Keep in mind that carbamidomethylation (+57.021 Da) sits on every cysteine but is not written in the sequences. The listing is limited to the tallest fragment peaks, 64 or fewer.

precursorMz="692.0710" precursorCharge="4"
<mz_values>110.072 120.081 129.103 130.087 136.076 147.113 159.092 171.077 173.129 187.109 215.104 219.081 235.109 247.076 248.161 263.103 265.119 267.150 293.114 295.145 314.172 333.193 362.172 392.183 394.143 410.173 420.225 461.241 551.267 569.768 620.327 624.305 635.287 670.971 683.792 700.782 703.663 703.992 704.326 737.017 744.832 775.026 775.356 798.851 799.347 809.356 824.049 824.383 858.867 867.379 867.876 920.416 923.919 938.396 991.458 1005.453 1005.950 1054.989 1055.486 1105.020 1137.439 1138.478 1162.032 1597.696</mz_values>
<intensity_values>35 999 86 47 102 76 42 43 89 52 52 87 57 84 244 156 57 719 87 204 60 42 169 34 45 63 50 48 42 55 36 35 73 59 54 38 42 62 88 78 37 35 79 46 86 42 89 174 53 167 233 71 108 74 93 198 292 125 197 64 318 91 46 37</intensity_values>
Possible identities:
1. FFFDVVYIHN[Deamidated]GTEEKEEEMSWK | 0.70
2. FFFDVVYIHNGTEEKEEEMSWK as its M+1 isotope | 0.25
Protein: BRISC and BRCA1-A complex member 1 (BABAM1, Q9NWV8)
Protein positions: 241-262
Annotation under the best match: 110.072 is imm(H); 120.081 is imm(F); 129.103 is y1-H2O; 130.087 is y1-NH3; 136.076 is imm(Y); 147.113 is y1; 159.092 is imm(W); 187.109 is int(DV-CO); 215.104 is int(DV); 219.081 is int(MS); 235.109 is int(FD-CO); 263.103 is int(FD); 267.150 is a2; 295.145 is b2; 314.172 is int(DVV); 333.193 is y2; 362.172 is int(FDV); 410.173 is int(FFD); 420.225 is y3; 461.241 is int(FDVV); 551.267 is y4; 670.971 is y16+++; 703.992 is y17+++; 704.326 is y11-H2O++; 737.017 is y18+++; 775.356 is y19+++; 799.347 is y13++; 809.356 is y6; 824.383 is y20+++; 858.867 is y14-H2O++; 867.876 is y14++; 938.396 is y7; 1005.950 is y16++; 1055.486 is y17++; 1105.020 is y18++; 1597.696 is y13

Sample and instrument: The biological source of the sample is Homo sapiens. Fragmentation was done with HCD.